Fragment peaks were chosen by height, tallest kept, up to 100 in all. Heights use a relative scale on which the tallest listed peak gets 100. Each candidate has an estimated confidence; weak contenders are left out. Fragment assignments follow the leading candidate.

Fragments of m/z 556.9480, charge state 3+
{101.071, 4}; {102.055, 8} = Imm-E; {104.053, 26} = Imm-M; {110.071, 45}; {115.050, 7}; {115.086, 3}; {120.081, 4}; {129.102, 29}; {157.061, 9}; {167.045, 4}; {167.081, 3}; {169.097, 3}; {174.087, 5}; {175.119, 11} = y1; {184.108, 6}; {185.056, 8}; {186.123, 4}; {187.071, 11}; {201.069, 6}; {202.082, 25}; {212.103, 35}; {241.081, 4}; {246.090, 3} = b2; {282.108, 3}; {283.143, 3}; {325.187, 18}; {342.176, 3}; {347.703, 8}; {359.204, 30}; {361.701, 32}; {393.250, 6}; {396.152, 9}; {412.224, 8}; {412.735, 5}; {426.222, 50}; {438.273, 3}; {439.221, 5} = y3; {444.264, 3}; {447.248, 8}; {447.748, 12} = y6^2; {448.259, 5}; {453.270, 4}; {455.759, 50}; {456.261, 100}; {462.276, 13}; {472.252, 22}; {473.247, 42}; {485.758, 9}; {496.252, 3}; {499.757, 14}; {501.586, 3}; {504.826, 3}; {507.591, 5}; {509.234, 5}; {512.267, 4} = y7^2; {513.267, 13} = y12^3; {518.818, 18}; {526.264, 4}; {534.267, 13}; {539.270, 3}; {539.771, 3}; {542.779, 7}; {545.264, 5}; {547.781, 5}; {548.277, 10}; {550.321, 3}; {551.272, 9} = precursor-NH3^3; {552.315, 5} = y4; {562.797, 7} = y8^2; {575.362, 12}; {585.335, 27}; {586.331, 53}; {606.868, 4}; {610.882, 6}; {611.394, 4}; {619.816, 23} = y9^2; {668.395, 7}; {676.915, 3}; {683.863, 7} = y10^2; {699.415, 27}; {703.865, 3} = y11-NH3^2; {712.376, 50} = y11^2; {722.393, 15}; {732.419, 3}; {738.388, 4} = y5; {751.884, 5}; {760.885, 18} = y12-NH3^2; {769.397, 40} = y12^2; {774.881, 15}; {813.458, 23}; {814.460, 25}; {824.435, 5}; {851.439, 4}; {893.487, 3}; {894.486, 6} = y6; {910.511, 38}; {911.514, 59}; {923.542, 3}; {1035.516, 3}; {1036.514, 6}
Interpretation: MNGKNTERWIYTR
Confidence: secure, 99%
Bond coverage: 11 of 12 | Residues the ladder does not order: Y11-T12
Probably mixed in: SNPNLLNPSR [z=2] - b2 (202.082), y3 (359.204), y4 (473.247), b5 (526.264), y5 (586.331), y6 (699.415), y7 (813.458), y8 (910.511)

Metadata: The origin of the sample is Akkermansia muciniphila ATCC BAA-835. Recorded for this sample: strain: MucT (ATCC BAA-835); material: cells; medium: basal medium; treatment: vehicle control; time: 21 h. Proteins were digested with trypsin. Recorded with HCD fragmentation (instrument: Orbitrap Exploris 480).